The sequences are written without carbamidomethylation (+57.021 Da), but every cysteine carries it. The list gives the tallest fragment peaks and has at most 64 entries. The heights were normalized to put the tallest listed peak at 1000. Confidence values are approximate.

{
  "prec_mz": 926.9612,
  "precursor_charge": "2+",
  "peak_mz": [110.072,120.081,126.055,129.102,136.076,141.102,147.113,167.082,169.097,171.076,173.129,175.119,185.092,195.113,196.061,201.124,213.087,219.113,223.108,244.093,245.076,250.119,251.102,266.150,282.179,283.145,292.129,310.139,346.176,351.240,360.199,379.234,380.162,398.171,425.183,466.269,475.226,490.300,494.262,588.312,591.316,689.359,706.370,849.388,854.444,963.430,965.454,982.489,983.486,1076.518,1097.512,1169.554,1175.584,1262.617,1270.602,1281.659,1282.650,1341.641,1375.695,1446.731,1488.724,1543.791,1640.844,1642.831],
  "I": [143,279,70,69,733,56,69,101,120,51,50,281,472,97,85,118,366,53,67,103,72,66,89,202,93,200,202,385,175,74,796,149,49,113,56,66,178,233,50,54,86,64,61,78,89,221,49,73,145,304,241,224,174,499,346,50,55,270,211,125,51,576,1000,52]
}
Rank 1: DPPPALSVINCTIN[Deamidated]GQR, confident, 99%
PTMs: deamidation on N14 | Calculated mass: 1851.9149 Da | Mass error: -3.8 ppm | Measured neutral mass: 1851.908 Da | Residues the ladder does not order: D1-P2, G15-Q16
Fragment annotation: y1 175.119; y3 360.199; y4 475.226; y5 588.312; y6 689.359; y7 849.388; y8 963.430; y9 1076.518; y10 1175.584; y11 1262.617; y12 1375.695; y13 1446.731; y14 1543.791; y15 1640.844; b2 213.087; b3 310.139; b6 591.316; b3-H2O 292.129; a2 185.092; internal-PA-CO 141.102; internal-PA 169.097; internal-LS-CO 173.129; internal-PP 195.113; internal-LS 201.124; internal-PPA 266.150; internal-PAL 282.179; internal-PPAL 379.234; internal-PPALS 466.269

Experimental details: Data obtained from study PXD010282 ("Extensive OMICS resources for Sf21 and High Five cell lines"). The study's record names Spodoptera frugiperda and Trichoplusia ni. Sample conditions: strain: Sf21; material: cells; extract: tryptic peptides, high pH reversed-phase prefractionated; method: MaxQuant Andromeda peak list, HCD FTMS. Proteolytic enzyme: trypsin. Where isotope peaks gave a fragment's charge, it was converted to its singly charged m/z.